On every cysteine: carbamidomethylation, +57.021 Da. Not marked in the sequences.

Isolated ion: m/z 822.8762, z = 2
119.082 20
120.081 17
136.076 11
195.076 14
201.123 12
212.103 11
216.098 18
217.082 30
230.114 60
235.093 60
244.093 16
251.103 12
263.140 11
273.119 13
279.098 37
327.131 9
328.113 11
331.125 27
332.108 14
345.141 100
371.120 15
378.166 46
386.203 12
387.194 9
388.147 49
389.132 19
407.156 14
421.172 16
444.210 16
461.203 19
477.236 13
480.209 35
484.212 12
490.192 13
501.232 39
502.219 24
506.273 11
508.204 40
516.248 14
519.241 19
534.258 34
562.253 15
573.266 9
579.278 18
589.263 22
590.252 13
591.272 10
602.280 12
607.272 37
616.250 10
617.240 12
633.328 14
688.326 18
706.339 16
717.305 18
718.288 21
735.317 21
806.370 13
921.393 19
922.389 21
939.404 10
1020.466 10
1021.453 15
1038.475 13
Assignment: TQDYVVGFTDLGNTD
Conf.: 99%
Other candidates: none
PTMs: none
Bond coverage: 8 of 14
Protein: Thioredoxin domain-containing protein 9 (TXNDC9, O14530)
Residues: 154-168
Measured neutral mass: 1643.738 Da
Peak annotations: 120.081 = immonium F | 136.076 = immonium Y | 212.103 = b2-H2O | 216.098 = internal NT | 217.082 = y2-H2O | 230.114 = b2 | 235.093 = y2 | 244.093 = internal QD | 251.103 = internal DY-CO | 263.140 = internal YV | 273.119 = internal GNT | 279.098 = internal DY | 327.131 = b3-H2O | 328.113 = b3-NH3 | 331.125 = y3-H2O | 332.108 = y3-NH3 | 345.141 = b3 | 378.166 = internal DYV | 386.203 = internal LGNT | 388.147 = y4-H2O | 389.132 = y4-NH3 | 407.156 = internal QDY | 421.172 = internal GFTD | 477.236 = internal DYVV | 480.209 = a4 | 490.192 = b4-H2O | 501.232 = y5-H2O | 502.219 = y5-NH3 | 508.204 = b4 | 519.241 = y5 | 579.278 = a5 | 589.263 = b5-H2O | 590.252 = b5-NH3 | 607.272 = b5 | 617.240 = y6-NH3 | 688.326 = b6-H2O | 706.339 = b6 | 717.305 = y7-H2O | 718.288 = y7-NH3 | 735.317 = y7 | 921.393 = y9-H2O | 922.389 = y9-H2O 13C | 939.404 = y9 | 1020.466 = y10-H2O | 1021.453 = y10-NH3 | 1038.475 = y10

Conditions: The biological material was derived from Homo sapiens. Tandem mass spectra were obtained by HCD.